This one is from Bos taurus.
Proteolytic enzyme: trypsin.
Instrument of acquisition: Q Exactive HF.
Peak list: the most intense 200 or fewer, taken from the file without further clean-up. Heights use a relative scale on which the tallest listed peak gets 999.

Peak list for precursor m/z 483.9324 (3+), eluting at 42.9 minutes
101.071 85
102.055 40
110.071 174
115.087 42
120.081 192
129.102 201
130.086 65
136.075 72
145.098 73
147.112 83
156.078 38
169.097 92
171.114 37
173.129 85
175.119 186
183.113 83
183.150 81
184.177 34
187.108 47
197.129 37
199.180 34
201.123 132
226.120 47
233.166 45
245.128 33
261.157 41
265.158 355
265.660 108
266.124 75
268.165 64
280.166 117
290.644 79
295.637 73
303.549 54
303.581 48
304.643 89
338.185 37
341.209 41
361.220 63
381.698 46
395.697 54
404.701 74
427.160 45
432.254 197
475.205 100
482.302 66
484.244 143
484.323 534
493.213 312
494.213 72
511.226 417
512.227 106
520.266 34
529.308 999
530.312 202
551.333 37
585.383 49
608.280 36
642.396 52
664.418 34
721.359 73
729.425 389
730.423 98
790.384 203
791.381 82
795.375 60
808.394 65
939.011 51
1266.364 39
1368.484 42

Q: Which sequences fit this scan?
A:
1) HQASSPISLPAVSR, probability 99%

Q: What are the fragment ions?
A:
175.119 y1
361.220 y3
432.254 y4
529.308 y5
265.158 y5²⁺
642.396 y6
729.425 y7
266.124 b2
511.226 b5
608.280 b6
304.643 b6²⁺
721.359 b7
808.394 b8
404.701 b8²⁺
493.213 b5-H2O
295.637 b6-H2O²⁺
790.384 b8-H2O
395.697 b8-H2O²⁺
169.097 int(PA)
171.114 int(AV)
173.129 int(IS-CO)
183.113 int(IS-H2O)
187.108 int(VS)
201.123 int(IS)
268.165 int(PAV)
101.071 immonium Q
110.071 immonium H
265.660 y5²⁺ 13C
494.213 b5-H2O 13C
512.227 b5 13C
530.312 y5 13C
730.423 y7 13C
791.381 b8-H2O 13C